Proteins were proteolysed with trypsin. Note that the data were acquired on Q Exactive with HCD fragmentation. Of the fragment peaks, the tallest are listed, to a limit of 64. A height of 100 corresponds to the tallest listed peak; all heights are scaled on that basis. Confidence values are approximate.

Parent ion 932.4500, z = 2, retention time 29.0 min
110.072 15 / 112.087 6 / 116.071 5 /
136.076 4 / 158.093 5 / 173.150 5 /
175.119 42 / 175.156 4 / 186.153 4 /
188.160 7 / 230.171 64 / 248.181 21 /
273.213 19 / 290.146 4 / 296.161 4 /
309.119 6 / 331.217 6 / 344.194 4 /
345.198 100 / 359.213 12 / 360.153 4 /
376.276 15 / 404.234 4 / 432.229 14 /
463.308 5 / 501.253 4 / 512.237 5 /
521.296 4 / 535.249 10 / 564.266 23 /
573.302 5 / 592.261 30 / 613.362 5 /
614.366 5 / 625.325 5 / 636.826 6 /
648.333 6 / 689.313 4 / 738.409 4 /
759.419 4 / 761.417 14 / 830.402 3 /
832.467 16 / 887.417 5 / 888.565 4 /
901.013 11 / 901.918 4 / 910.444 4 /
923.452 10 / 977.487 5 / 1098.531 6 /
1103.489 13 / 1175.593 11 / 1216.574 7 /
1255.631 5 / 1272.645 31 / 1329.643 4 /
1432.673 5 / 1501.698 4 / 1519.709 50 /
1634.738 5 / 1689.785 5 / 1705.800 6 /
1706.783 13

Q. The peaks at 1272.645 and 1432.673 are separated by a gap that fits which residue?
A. The spacing comes out at 160.028. That corresponds to cysteine (C) with carbamidomethylation, residue mass 160.031.

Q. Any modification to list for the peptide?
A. Yes, this peptide carries a TMT 6/10/11-plex tag on the N-terminus, deamidation on N1 and carbamidomethylation on C3.

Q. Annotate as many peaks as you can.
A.
ion	m/z
Imm-R-NH3	112.087
y1-NH3	158.093
y1	175.119
cleaved tag	230.171
y2	290.146
PPT internal	296.161
b1	345.198
y3-NH3	360.153
a2	404.234
b2	432.229
PPTSE internal	512.237
y5	535.249
a3	564.266
b3	592.261
PPTSEL internal	625.325
y12 2+	636.826
y6	648.333
b4	689.313
y7	761.417
b6	887.417
precursor-H2O 2+	923.452
y9	977.487
b8	1103.489
y11	1175.593
b9	1216.574
y12	1272.645
y13	1432.673
y14-H2O	1501.698
y14	1519.709
b14	1689.785

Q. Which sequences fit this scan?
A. (+229.16)-N(+0.98)SC(+57.02)PPTSELLGTSDR (99%)

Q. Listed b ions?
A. b1, b2, b3, b4, b6, b8, b9 and b14.

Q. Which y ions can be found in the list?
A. y1, y2, y5, y6, y7, y9, y11, y12, y13 and y14.

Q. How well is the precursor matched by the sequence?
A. Referenced to the computed m/z of 932.4514, the error is -1.5 ppm.